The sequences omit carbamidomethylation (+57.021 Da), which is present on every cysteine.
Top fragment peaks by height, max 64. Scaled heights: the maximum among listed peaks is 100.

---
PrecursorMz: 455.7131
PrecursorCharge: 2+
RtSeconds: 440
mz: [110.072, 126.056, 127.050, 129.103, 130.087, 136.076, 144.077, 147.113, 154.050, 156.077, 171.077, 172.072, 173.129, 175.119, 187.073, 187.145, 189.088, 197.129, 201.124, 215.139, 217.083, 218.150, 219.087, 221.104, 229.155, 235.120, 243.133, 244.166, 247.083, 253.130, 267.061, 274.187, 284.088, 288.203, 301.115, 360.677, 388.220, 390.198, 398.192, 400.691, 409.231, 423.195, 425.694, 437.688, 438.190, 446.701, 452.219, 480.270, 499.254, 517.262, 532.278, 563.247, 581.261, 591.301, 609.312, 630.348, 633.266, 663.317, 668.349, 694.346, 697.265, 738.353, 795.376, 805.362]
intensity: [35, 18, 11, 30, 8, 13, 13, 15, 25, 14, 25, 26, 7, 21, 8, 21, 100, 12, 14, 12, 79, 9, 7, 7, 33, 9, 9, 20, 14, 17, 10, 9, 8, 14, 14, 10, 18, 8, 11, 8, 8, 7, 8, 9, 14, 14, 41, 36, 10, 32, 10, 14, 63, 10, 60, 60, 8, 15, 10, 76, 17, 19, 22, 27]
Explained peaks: [(129.103, "y1-H2O"), (130.087, "y1-NH3"), (147.113, "y1"), (189.088, "a2"), (201.124, "y2-NH3"), (217.083, "b2"), (218.150, "y2"), (388.220, "y4-CH4SO"), (452.219, "y4"), (517.262, "y5-CH4SO"), (563.247, "y5-H2O"), (581.261, "y5"), (630.348, "y6-CH4SO"), (694.346, "y6")]
Putative peptide: SEIESM(+15.99)AK [very high]
PTMs: oxidation on M6; Chemical formula: C36H63N9O16S; Explained intensity: 42%; Residues the ladder does not order: S1-E2, S5-M6

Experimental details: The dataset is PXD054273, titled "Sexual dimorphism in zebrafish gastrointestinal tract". The biological source of the sample is Danio rerio. Proteolysis was carried out with trypsin. Instrument: Q Exactive HF (fragmentation by HCD).